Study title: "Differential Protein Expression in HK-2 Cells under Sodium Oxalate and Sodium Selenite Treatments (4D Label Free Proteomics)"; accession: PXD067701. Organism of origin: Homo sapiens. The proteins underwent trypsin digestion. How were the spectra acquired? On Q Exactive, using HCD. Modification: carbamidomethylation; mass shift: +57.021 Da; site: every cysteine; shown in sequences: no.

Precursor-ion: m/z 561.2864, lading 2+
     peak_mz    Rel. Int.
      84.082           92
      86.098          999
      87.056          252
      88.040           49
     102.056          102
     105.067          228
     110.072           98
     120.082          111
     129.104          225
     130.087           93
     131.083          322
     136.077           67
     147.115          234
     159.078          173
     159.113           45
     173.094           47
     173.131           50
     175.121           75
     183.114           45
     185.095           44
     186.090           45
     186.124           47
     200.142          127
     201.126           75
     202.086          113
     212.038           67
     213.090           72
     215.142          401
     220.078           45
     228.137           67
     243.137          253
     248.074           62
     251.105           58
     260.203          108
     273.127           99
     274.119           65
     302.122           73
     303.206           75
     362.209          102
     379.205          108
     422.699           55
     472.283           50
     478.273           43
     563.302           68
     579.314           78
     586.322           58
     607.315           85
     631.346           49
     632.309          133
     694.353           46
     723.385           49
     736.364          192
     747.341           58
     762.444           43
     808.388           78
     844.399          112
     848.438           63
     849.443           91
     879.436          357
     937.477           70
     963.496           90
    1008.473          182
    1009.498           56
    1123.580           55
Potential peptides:
1) SANLEEVTMK	99%
Calculated mass: 1120.5434 Da
Precursor mass error: +13.2 ppm
Bonds covered: 8 of 9
Protein: Protein DEK (DEK, P35659)
Location: 335-344
Measured neutral mass: 1120.558 Da
Stretches of unproven order: S1-A2
What each peak is:
| m/z | ion |
|---|---|
| 147.115 | y1+ |
| 379.205 | y3+ |
| 478.273 | y4+ |
| 607.315 | y5+ |
| 736.364 | y6+ |
| 849.443 | y7+ |
| 963.496 | y8+ |
| 159.078 | b2+ |
| 273.127 | b3+ |
| 844.399 | b8+ |
| 129.104 | y1-H2O+ |
| 130.087 | y1-NH3+ |
| 131.083 | a2+ |
| 84.082 | imm(K-NH3) |
| 86.098 | imm(L/I) |
| 87.056 | imm(N) |
| 102.056 | imm(E) |